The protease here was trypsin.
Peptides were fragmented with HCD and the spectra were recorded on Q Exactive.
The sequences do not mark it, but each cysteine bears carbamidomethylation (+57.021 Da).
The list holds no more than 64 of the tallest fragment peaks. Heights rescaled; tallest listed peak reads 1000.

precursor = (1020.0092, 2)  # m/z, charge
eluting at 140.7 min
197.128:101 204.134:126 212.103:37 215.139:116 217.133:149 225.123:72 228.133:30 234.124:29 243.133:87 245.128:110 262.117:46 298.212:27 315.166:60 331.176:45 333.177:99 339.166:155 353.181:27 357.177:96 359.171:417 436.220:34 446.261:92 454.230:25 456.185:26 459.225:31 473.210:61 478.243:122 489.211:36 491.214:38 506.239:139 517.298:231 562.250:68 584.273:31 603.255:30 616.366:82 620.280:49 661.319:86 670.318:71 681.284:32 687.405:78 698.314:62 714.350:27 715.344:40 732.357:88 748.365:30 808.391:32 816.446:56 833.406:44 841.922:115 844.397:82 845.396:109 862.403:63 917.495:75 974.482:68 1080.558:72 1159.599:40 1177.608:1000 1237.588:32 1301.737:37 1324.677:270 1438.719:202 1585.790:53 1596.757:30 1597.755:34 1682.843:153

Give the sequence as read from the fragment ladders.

Given a precursor m/z of 1020.0092 and a charge of 2+, the neutral mass equals 2038.004 Da.

y series, C-terminal residue first, counted from water plus a proton (19.018):
y2 204.134: +185.116 = a gap (could be G + K, in either order)
y3 333.177: +129.043 = E
y4 446.261: +113.084 = L/I
y5 517.298: +71.037 = A
y6 616.366: +99.068 = V
y7 687.405: +71.039 = A
y8 816.446: +129.041 = E
y9 917.495: +101.049 = T
y10 1080.558: +163.063 = Y
y11 1177.608: +97.050 = P
y12 1324.677: +147.069 = F
y13 1438.719: +114.042 = N
y14 1585.790: +147.071 = F
y15 1682.843: +97.053 = P
Subtracting the last y ion from MH+: 356.17 = unidentified residues

b-ion ladder, read starting at the N-terminus, from a single proton (1.007):
b2 243.133: +242.126 = a gap (could be E + L/I, or K + N, in either order)
b3 357.177: +114.044 = N
b4 454.230: +97.053 = P
b6 715.344: +261.114 = a gap (could be F + N, in either order)
b7 862.403: +147.059 = F

Reading, N- to C-terminus: <gap 242.126>NPFNFPYTEAVALE<gap 185.116> (unresolved stretches are given as masses). Read L as L or I.

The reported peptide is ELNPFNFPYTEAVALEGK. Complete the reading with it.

242.126: EL, 242.127 by calculation
185.116: GK, 185.116 by calculation
Its calculated mass is 2038.005 Da, and the precursor gives 2038.004.

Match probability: 99%
Fragment ions: y2 (204.134) | y3 (333.177) | y4 (446.261) | y5 (517.298) | y6 (616.366) | y7 (687.405) | y8 (816.446) | y9 (917.495) | y10 (1080.558) | y11 (1177.608) | y12 (1324.677) | y13 (1438.719) | y14 (1585.790) | y15 (1682.843) | y15(2+) (841.922) | b2 (243.133) | b3 (357.177) | b4 (454.230) | b6 (715.344) | b7 (862.403) | y3-H2O (315.166) | y11-H2O (1159.599) | y15-NH3(2+) (833.406) | b2-H2O (225.123) | b3-H2O (339.166) | b4-H2O (436.220) | b5-NH3 (584.273) | b6-NH3 (698.314) | b7-H2O (844.397) | a2 (215.139) | NP internal (212.103) | PF-CO internal (217.133) | LN internal (228.133) | FN-CO internal (234.124) | PF internal (245.128) | FN internal (262.117) | NPF internal (359.171) | PYTE internal (491.214) | PFNF internal (506.239) | PYTEA internal (562.250) | PYTEAV internal (661.319)